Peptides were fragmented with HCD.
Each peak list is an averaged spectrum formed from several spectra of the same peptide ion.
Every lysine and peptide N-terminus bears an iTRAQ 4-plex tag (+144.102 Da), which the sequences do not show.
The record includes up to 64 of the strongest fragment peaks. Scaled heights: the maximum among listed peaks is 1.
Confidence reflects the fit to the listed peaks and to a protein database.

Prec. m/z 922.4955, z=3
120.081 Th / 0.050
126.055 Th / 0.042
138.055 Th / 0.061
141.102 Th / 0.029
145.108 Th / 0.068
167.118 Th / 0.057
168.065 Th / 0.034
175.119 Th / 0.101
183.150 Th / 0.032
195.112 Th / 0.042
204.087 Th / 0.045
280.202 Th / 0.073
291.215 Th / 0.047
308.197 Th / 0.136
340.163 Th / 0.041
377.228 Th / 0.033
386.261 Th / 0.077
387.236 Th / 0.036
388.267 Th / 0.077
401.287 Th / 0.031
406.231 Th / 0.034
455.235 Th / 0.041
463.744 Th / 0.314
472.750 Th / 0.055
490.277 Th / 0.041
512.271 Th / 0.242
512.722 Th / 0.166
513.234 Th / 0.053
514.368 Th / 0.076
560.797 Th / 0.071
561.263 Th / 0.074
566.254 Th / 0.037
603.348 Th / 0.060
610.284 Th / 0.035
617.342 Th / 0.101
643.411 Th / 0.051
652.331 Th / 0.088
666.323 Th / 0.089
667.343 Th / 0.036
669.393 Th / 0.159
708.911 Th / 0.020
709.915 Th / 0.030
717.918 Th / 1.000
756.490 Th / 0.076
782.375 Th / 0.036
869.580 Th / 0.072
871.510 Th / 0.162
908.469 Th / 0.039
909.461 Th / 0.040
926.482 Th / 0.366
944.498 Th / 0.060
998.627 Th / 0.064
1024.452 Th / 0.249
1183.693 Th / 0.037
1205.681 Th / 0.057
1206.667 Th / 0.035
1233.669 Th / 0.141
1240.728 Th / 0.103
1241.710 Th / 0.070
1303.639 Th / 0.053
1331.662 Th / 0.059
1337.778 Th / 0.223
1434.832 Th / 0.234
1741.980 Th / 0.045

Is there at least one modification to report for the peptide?
Yes. Reportable: phosphorylation on S6.

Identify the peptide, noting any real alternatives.
IEAQRS(+79.97)DPPLPPGGQELLELLLR
Est. probability: 0.99

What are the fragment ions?
intact tag at 145.11; int(PP-CO) at 167.12; y1+ at 175.12; int(PP) at 195.11; int(PPL) at 308.20; int(PGGQ) at 340.16; b2+ at 387.24; y3+ at 401.29; b6-H3PO4++ at 406.23; b7-H3PO4++ at 463.74; b8-H3PO4++ at 512.27; b7++ at 512.72; y4+ at 514.37; b9-H3PO4++ at 560.80; b8++ at 561.26; int(PPGGQE) at 566.25; b10-H3PO4++ at 617.34; y5+ at 643.41; b10++ at 666.32; y12++ at 669.39; y13-H2O++ at 708.91; y13++ at 717.92; y6+ at 756.49; y7+ at 869.58; y16++ at 871.51; b7-H3PO4+ at 926.48; y8+ at 998.63; b7+ at 1024.45; y10+ at 1183.69; y22-H3PO4++ at 1205.68; b10-H3PO4+ at 1233.67; y11+ at 1240.73; a10+ at 1303.64; b10+ at 1331.66; y12+ at 1337.78; y13+ at 1434.83; y16+ at 1741.98

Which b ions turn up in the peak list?
b2, b7, b8 and b10.